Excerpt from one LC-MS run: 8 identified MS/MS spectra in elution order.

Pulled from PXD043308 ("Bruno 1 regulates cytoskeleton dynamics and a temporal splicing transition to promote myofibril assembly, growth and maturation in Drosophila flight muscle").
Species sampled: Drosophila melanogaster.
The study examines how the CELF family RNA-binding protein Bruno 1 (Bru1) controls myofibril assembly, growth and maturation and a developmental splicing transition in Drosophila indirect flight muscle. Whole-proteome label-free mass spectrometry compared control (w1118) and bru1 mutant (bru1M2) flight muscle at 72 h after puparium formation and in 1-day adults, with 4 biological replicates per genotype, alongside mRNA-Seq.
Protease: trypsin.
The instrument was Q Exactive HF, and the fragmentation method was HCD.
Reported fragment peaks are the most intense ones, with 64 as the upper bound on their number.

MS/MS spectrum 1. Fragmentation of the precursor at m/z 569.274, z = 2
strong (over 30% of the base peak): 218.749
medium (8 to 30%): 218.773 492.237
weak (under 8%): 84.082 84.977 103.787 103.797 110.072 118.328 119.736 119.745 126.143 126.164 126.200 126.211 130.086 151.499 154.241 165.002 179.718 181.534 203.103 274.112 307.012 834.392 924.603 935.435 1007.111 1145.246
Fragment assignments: 492.237 = y4; 935.435 = y8; 203.103 = b2; 834.392 = b8
Assignment: TTTENVSTER
Estimated probability: 90%
Also possible: -
Mods: none; Calculated mass: 1136.5309 Da; Protein: Congested-like trachea protein (colt, Q9VQG4); Order not shown by the fragments: T3-V6, S7-T8, E9-R10

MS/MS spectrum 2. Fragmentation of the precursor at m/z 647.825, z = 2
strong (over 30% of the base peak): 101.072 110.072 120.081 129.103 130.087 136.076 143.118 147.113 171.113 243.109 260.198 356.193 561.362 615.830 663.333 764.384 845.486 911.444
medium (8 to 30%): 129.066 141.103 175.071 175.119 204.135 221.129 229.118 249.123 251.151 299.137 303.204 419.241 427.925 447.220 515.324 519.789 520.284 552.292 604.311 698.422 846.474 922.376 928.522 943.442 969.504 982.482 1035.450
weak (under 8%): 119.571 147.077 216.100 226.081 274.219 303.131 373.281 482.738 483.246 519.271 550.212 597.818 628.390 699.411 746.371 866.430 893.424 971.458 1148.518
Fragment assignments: 147.113 = y1; 260.198 = y2; 373.281 = y3; 561.362 = y5; 698.422 = y6; 845.486 = y7; 604.311 = y10++; 175.071 = b2; 303.131 = b3; 922.376 = b8; 1035.450 = b9; 129.103 = y1-H2O; 130.087 = y1-NH3; 928.522 = y8-CH4SO; 971.458 = b9-CH4SO; 147.077 = a2; 615.830 = prec-CH4SO++; 101.072 = Q immonium; 110.072 = H immonium; 120.081 = F immonium
Assignment: SSQM[Oxidation]FHSTLLK
Estimated probability: 99%
Also possible: -
Mods: oxidation on M4; Calculated mass: 1293.6387 Da; Protein: LD15586p (l(2)k09913, Q7K274); Order not shown by the fragments: S7-T8

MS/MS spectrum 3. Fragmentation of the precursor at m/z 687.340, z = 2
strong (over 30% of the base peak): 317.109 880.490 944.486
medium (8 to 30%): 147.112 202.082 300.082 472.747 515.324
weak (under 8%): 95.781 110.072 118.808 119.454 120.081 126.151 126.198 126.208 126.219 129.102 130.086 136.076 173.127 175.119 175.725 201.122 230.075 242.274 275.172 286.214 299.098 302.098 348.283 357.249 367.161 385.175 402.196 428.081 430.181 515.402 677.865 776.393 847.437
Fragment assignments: 147.112 = y1; 515.324 = y5; 776.393 = y7; 847.437 = y8; 944.486 = y9; 472.747 = y9++; 202.082 = b2; 317.109 = b3; 129.102 = y1-H2O; 130.086 = y1-NH3; 880.490 = y9-CH4SO; 299.098 = b3-H2O; 300.082 = b3-NH3; 173.127 = SL-CO internal; 201.122 = SL internal; 230.075 = ND internal
Assignment: SNDLPANM[Oxidation]PASLK
Estimated probability: 99%
Also possible: -
Mods: oxidation on M8; Calculated mass: 1372.6657 Da; Protein: Sodium/potassium-transporting ATPase subunit beta-2 (nrv2, Q24048); Order not shown by the fragments: S1-N2, N7-M8, P9-L12

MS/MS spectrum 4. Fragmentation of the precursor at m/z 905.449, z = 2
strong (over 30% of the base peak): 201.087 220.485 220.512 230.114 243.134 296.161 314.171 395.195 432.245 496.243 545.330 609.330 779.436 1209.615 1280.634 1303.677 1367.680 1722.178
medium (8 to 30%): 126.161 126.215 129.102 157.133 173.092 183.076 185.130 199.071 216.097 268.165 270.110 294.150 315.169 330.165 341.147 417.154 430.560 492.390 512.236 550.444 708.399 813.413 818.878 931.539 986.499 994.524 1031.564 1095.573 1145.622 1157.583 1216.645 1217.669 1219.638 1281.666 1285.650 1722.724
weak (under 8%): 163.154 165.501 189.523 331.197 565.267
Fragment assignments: 294.150 = y2; 395.195 = y3; 496.243 = y4; 609.330 = y5; 708.399 = y6; 779.436 = y7; 994.524 = y9; 1095.573 = y10; 1209.615 = y11; 1280.634 = y12; 1367.680 = y13; 201.087 = b2; 314.171 = b3; 129.102 = y1-H2O; 331.197 = y3-CH4SO; 432.245 = y4-CH4SO; 545.330 = y5-CH4SO; 1145.622 = y11-CH4SO; 1303.677 = y13-CH4SO; 183.076 = b2-H2O; 296.161 = b3-H2O; 512.236 = b5-H2O; 173.092 = a2; 157.133 = AL-CO internal; 185.130 = AL internal; 216.097 = NT internal; 243.134 = LE internal; 330.165 = LES internal
Assignment: EALESANTNTAVLTTM[Oxidation]K
Estimated probability: 99%
Also possible: -
Mods: oxidation on M16; Calculated mass: 1808.8826 Da; Protein: Charged multivesicular body protein 4 (shrb, Q8T0Q4); Order not shown by the fragments: E1-A2, N9-T10, M16-K17

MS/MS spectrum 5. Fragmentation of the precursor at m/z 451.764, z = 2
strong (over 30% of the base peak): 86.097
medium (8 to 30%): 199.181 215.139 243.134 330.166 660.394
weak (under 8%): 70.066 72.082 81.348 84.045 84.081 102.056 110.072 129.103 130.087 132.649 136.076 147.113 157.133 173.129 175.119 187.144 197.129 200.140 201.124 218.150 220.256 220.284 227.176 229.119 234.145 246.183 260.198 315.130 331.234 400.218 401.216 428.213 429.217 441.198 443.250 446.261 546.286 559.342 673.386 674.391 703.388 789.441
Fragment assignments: 147.113 = y1; 218.150 = y2; 331.234 = y3; 446.261 = y4; 559.342 = y5; 660.394 = y6; 789.441 = y7; 243.134 = b2; 129.103 = y1-H2O; 130.087 = y1-NH3; 200.140 = y2-H2O; 201.124 = y2-NH3; 215.139 = a2; 443.250 = prec-NH3++; 229.119 = LD internal; 330.166 = TLD internal; 84.045 = E-H2O immonium; 84.081 = K-NH3 immonium; 86.097 = L/I immonium; 102.056 = E immonium
Assignment: LETLDLAK
Estimated probability: 99%
Also possible: -
Mods: none; Calculated mass: 901.5120 Da; Protein: Dynein axonemal assembly factor 1 homolog (sds22, Q9U3W5); Order not shown by the fragments: none

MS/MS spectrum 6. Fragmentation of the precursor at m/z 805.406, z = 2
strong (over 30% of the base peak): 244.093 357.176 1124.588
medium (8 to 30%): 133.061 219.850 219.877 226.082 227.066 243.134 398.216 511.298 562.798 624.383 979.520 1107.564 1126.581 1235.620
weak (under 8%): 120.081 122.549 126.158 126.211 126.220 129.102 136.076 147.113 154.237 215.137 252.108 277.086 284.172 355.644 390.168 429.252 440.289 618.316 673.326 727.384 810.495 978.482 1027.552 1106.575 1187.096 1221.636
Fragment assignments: 147.113 = y1; 284.172 = y2; 398.216 = y3; 511.298 = y4; 624.383 = y5; 1124.588 = y10; 562.798 = y10++; 244.093 = b2; 357.176 = b3; 129.102 = y1-H2O; 1106.575 = y10-H2O; 1107.564 = y10-NH3; 1235.620 = y11-H2O; 618.316 = y11-H2O++; 226.082 = b2-H2O; 227.066 = b2-NH3; 243.134 = LE internal; 252.108 = NH internal; 440.289 = VLLN internal
Assignment: DQLEPGC[Carbamidomethyl]SVLLNHK
Estimated probability: 99%
Also possible: -
Mods: carbamidomethylation on C7; Calculated mass: 1608.7930 Da; Protein: 26S proteasome regulatory subunit 4 (Rpt2, P48601); Order not shown by the fragments: D1-Q2, P5-V9

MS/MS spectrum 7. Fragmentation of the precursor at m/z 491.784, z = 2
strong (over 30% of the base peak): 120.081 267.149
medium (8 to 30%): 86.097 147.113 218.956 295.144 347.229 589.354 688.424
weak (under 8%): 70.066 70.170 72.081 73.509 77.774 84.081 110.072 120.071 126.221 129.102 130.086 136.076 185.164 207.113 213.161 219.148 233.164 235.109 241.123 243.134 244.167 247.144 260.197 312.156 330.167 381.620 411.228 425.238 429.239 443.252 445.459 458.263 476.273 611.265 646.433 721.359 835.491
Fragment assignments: 147.113 = y1; 260.197 = y2; 347.229 = y3; 476.273 = y4; 589.354 = y5; 688.424 = y6; 835.491 = y7; 295.144 = b2; 129.102 = y1-H2O; 130.086 = y1-NH3; 458.263 = y4-H2O; 267.149 = a2; 185.164 = VL-CO internal; 213.161 = VL internal; 219.148 = FV-CO internal; 243.134 = LE internal; 247.144 = FV internal; 312.156 = LES-H2O internal; 330.167 = LES internal; 443.252 = LESL internal; 72.081 = V immonium; 84.081 = K-NH3 immonium; 86.097 = L/I immonium; 120.081 = F immonium
Assignment: FFVLESLK
Estimated probability: 99%
Also possible: -
Mods: none; Calculated mass: 981.5535 Da; Protein: Citrate transport protein (sea, Q7KSQ0); Order not shown by the fragments: none

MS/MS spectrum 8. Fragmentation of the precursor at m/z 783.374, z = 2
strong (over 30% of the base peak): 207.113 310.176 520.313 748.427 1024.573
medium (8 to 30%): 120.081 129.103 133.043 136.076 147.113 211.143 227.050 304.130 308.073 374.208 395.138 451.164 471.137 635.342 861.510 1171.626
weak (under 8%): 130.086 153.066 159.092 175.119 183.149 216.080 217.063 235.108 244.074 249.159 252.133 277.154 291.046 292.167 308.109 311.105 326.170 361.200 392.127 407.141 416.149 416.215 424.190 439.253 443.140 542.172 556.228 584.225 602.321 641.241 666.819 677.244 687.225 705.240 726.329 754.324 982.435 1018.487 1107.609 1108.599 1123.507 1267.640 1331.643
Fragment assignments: 147.113 = y1; 310.176 = y2; 520.313 = y4; 635.342 = y5; 748.427 = y6; 861.510 = y7; 1024.573 = y8; 1331.643 = y10; 235.108 = b2; 395.138 = b3; 542.172 = b4; 705.240 = b5; 129.103 = y1-H2O; 130.086 = y1-NH3; 292.167 = y2-H2O; 1107.609 = y9-CH4SO; 1267.640 = y10-CH4SO; 641.241 = b5-CH4SO; 687.225 = b5-H2O; 754.324 = b6-CH4SO; 982.435 = b8-CH4SO; 207.113 = a2; 677.244 = a5; 183.149 = PI-CO internal; 211.143 = PI internal; 249.159 = YI-CO internal; 277.154 = YI internal; 308.073 = C[Carbamidomethyl]M[Oxidation] internal; 308.109 = FC[Carbamidomethyl] internal; 311.105 = M[Oxidation]Y internal; 326.170 = LDP internal; 374.208 = PIY internal; 424.190 = M[Oxidation]YI internal; 439.253 = ILDP internal; 471.137 = C[Carbamidomethyl]M[Oxidation]Y internal; 584.225 = C[Carbamidomethyl]M[Oxidation]YI internal; 120.081 = F immonium; 133.043 = C(cam) immonium; 136.076 = Y immonium
Assignment: SFC[Carbamidomethyl]M[Oxidation]YILDPIYK
Estimated probability: 99%
Also possible: -
Mods: carbamidomethylation on C3 and oxidation on M4; Calculated mass: 1564.7306 Da; Protein: Eukaryotic translation elongation factor 2 (eEF2, P13060); Order not shown by the fragments: S1-F2, P9-I10